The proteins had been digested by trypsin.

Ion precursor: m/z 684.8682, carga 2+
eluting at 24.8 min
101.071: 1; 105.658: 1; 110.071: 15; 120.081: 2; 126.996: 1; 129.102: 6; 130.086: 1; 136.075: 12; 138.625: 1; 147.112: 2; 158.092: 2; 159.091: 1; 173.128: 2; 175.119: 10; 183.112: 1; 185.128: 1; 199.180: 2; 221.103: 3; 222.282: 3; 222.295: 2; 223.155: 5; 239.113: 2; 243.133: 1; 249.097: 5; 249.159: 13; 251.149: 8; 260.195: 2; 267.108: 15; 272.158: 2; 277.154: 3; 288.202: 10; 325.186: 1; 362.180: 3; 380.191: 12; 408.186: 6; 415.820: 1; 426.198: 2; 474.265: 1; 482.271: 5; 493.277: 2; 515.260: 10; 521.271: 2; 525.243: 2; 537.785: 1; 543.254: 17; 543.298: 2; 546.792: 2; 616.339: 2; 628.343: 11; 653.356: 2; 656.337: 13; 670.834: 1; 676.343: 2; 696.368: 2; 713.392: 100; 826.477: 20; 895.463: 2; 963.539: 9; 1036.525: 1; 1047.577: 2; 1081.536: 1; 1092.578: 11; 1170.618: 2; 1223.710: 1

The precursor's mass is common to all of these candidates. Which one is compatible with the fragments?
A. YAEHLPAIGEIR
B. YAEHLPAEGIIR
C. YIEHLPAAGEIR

C

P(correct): 0.99
Peak assignments: 110.071 -> imm. H | 136.075 -> imm. Y | 158.092 -> y1-NH3+ | 175.119 -> y1+ | 223.155 -> internal HL-CO | 239.113 -> internal EH-CO | 243.133 -> internal IE | 249.097 -> internal EH-H2O | 249.159 -> a2+ | 251.149 -> internal HL | 267.108 -> internal EH | 277.154 -> b2+ | 288.202 -> y2+ | 362.180 -> internal IEH-H2O | 380.191 -> internal IEH | 426.198 -> internal PAAGE | 474.265 -> y4+ | 482.271 -> y9++ | 493.277 -> internal IEHL | 515.260 -> a4+ | 525.243 -> b4-H2O+ | 537.785 -> y10-H2O++ | 543.254 -> b4+ | 546.792 -> y10++ | 616.339 -> y6+ | 628.343 -> a5+ | 656.337 -> b5+ | 696.368 -> y7-NH3+ | 713.392 -> y7+ | 826.477 -> y8+ | 895.463 -> b8+ | 963.539 -> y9+ | 1081.536 -> b10+ | 1092.578 -> y10+